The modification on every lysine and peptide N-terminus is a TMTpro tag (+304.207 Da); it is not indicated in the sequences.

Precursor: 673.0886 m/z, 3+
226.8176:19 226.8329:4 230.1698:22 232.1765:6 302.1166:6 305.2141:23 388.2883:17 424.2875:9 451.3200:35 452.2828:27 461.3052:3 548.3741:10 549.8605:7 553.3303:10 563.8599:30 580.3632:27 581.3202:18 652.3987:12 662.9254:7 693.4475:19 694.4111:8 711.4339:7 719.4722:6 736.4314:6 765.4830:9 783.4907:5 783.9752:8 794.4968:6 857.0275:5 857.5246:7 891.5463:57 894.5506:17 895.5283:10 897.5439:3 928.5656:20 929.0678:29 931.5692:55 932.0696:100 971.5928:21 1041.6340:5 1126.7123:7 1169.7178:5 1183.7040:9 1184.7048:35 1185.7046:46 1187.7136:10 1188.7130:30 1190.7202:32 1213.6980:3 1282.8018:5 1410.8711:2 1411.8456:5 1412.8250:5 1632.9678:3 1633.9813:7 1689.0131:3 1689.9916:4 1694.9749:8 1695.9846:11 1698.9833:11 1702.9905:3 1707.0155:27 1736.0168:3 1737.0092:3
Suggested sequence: FELKPTLEK
Estimated probability: 99%
Molecular formula: C76[13C]21H160N14[15N]6O24 | Monoisotopic mass: 2016.2441 Da | Mass error: -0.1 ppm | Share of listed intensity explained: 30% | Cleavages seen: 8 of 8
Marked peaks: {"305.2141": "intact tag", "424.2875": "a1", "451.3200": "y1", "452.2828": "b1", "553.3303": "a2", "563.8599": "b4++", "580.3632": "y2", "581.3202": "b2", "693.4475": "y3", "694.4111": "b3", "783.4907": "y8++", "783.9752": "b8++", "794.4968": "y4", "891.5463": "y5", "1126.7123": "b4"}

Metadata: Protein cleavage by trypsin. Spectra were acquired on Orbitrap Fusion Lumos.